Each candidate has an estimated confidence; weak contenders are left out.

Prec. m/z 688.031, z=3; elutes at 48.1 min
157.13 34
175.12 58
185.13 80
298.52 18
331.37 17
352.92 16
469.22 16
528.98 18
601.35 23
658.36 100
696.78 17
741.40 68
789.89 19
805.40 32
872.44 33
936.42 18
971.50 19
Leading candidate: IAATKLKEGDVMM[Oxidation]GQQVAR (0.85); or IAATKLKEGDVM[Oxidation]MGQQVAR (0.05)
Localization is not certain.
PTMs: oxidation on M13; Formula: C86H152N26O28S2; Calculated monoisotopic mass: 2061.0711 Da; Bond coverage: 5 of 18; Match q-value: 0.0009; Measured neutral mass: 2061.071 Da; Residues whose order the peaks leave open: I1-A2, A3-M12, Q15-A18
Ions assigned (best match):
157.13 a(2)
175.12 y(1)
185.13 b(2)
601.35 y(5)
658.36 y(6)
741.40 y(7)-CH4SO
805.40 y(7)
872.44 y(8)-CH4SO

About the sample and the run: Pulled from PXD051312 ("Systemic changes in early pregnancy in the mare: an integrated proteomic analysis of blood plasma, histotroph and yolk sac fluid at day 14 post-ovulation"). Sample origin: Equus caballus. Enzymatic digestion was performed using trypsin. These are HCD spectra.